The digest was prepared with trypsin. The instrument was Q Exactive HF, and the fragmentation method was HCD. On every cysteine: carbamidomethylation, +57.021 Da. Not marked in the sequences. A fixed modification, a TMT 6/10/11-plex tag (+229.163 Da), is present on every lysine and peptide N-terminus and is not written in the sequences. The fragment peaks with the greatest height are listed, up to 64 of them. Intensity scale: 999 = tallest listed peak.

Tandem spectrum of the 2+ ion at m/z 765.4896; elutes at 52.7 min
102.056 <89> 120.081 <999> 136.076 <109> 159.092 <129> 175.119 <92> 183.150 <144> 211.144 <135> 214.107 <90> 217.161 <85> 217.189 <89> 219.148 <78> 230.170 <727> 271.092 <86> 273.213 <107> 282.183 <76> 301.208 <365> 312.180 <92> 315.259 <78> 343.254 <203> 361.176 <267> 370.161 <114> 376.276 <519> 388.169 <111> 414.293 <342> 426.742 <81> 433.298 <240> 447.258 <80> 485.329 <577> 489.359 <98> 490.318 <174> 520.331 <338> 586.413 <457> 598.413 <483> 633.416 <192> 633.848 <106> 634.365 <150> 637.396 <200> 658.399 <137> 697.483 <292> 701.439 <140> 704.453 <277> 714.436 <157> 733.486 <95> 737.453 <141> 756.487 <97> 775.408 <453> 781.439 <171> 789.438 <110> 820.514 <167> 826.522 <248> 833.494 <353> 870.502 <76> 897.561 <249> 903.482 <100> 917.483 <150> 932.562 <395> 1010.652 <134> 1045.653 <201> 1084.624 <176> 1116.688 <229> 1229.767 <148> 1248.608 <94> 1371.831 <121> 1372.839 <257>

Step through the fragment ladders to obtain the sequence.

The 2+ precursor at m/z 765.4896 corresponds to a neutral mass of 1528.965 Da.

Starting from water plus a proton (19.018), the y series reads from the C-terminus:
y1 376.276: +357.258 = K(+229.16)
y? 833.494: +457.218 = a stretch that the mass alone does not identify
y? 932.562: +99.068 = V
y? 1045.653: +113.091 = L/I
y? 1116.688: +71.035 = A
Subtracting the last y ion from MH+: 413.28 = a gap (could be A + L/I, after taking off the terminal +229.16, in either order)

We read the b series from the N-terminus, starting from a proton (1.007):
b1 343.254: +342.247 = L/I with the terminal +229.16
b2 414.293: +71.039 = A
b3 485.329: +71.036 = A
b4 598.413: +113.084 = L/I
b5 697.483: +99.070 = V

Reading, N- to C-terminus: LAALV(457.218 Da)K (unresolved stretches are given as masses). I and L are not distinguished.

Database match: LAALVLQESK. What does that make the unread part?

LQES weighs 457.217, for the gap of 457.218.
Its calculated mass is 1528.959 Da, and the precursor gives 1528.965.

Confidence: 99%
Marked peaks:
y1 +K	376.28
y5	833.49
y6 +V	932.56
y7 +L	1045.65
y8 +A	1116.69
b1 +L	343.25
b2 +A	414.29
b3 +A	485.33
b4 +L	598.41
b5 +V	697.48
a1	315.26
prec-H2O++	756.49
imm E	102.06
intact tag	230.17